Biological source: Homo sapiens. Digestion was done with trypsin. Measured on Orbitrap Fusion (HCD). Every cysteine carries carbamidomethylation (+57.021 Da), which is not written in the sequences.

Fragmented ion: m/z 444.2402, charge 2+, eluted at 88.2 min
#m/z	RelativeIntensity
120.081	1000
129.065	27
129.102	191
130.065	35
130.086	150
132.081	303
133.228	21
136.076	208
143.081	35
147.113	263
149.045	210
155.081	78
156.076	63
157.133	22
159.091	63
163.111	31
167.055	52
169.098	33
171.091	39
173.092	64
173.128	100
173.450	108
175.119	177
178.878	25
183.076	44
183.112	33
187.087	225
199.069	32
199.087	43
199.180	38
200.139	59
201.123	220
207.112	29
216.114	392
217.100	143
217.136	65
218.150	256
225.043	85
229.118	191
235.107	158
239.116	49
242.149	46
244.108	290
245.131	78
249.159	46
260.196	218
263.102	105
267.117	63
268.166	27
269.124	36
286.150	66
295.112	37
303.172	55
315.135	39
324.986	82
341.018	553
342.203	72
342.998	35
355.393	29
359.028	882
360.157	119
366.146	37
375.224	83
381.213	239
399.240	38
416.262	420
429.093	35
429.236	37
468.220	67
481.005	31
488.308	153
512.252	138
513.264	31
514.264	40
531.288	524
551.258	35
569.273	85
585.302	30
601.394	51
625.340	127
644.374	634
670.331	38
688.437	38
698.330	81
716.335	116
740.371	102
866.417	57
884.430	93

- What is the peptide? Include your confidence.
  {"GWIDLQR": "high, 98%"}

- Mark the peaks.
  immonium W (159.09), y1 (175.12), a2 (216.11), b2 (244.11), y2-NH3 (286.15), internal IDL (342.20), y3 (416.26), y4-NH3 (514.26), y4 (531.29), b5 (585.30), y5 (644.37)

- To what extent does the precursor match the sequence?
  The m/z calculates to 444.2403, so the error is -0.3 ppm.

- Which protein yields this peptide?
  Core-binding factor subunit beta (CBFB, Q13951), residues 112 to 118.